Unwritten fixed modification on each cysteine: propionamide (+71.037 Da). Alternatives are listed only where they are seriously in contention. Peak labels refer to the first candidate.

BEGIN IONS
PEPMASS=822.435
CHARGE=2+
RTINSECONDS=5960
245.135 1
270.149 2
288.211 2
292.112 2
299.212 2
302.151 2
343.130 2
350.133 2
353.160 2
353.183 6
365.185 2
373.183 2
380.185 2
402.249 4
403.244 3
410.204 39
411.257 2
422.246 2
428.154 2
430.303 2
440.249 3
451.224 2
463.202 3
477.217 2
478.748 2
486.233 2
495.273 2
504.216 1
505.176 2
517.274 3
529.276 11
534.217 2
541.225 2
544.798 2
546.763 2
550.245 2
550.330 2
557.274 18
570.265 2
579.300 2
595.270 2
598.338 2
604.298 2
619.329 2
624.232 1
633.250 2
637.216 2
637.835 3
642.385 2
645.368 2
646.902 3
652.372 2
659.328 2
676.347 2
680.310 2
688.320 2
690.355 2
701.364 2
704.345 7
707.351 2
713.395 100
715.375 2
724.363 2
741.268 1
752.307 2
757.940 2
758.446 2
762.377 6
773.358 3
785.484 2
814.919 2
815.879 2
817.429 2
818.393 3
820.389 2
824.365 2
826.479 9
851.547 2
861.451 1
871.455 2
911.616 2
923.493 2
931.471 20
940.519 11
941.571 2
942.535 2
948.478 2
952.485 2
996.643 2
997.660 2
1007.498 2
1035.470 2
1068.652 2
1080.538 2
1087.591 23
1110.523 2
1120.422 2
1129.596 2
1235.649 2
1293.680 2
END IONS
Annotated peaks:
  402.25 y3
  517.27 y4
  713.40 y6
  826.48 y7
  940.52 y8
  1087.59 y9
  353.18 b3
  410.20 b4
  557.27 b5
  704.35 b6
  818.39 b7
  931.47 b8
  598.34 y5-H2O
  923.49 y8-NH3
  637.84 y11-NH3++
  701.36 y12-H2O++
  529.28 a5
  676.35 a6
Matches:
* [Glu->pyro-Glu]-EIQGFFNIPVDNLR (medium, 75%)
* none of these (very low, 25%)

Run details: The biological material was derived from Homo sapiens. Proteolysis was carried out with trypsin. For these measurements the instrument was timsTOF Pro.